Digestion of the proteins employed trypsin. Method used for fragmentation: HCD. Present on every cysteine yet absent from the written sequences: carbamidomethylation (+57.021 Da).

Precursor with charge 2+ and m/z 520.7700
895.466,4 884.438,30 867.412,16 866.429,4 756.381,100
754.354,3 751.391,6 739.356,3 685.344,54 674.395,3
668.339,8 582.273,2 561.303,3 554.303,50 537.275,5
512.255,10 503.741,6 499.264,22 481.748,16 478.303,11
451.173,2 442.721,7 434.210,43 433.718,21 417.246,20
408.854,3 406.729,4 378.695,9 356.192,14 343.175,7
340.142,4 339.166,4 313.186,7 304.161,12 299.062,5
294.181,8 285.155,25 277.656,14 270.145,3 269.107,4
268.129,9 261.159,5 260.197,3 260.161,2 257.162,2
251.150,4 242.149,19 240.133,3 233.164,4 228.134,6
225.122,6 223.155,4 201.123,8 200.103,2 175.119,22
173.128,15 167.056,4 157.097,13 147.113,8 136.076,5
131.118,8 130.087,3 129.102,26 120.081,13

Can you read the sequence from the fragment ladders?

The precursor appears at m/z 520.7700 with charge 2+; its neutral mass is 1039.525 Da.

y series, read from the C-terminus, starting from water plus a proton (19.018):
y1 175.119: +156.101 = R
y2 304.161: +129.042 = E
y3 417.246: +113.085 = L/I
y4 554.303: +137.057 = H
y5 685.344: +131.041 = M
y6 756.381: +71.037 = A
y7 884.438: +128.057 = Q
Last y -> MH+ (whole peptide): 156.09 = a gap that fits R, or G + V (order open)

b ions: N-terminus first, starting mass one proton (1.007):
b 157.097: +156.090 = a gap that fits R, or G + V (order open)
b 285.155: +128.058 = Q
b 356.192: +71.037 = A

Partial sequence: [156.090 Da]QAMHLER. Leu and Ile weigh the same, so both are written L.

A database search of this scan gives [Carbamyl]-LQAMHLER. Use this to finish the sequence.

[Carbamyl]-L accounts for the 156.090 gap (calc. 156.090).
Whole peptide: calculated 1039.523 Da, measured 1039.525.

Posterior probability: 99%
Assignments:
175.119	y1
304.161	y2
417.246	y3
554.303	y4
277.656	y4++
685.344	y5
343.175	y5++
756.381	y6
378.695	y6++
884.438	y7
442.721	y7++
157.097	b1
285.155	b2
356.192	b3
537.275	y4-NH3
739.356	y6-NH3
867.412	y7-NH3
434.210	y7-NH3++
268.129	b2-NH3
339.166	b3-NH3
129.102	a1
257.162	a2
512.255	precursor-NH3++
200.103	int. QA
223.155	int. HL-CO
251.150	int. HL
269.107	int. MH
340.142	int. AMH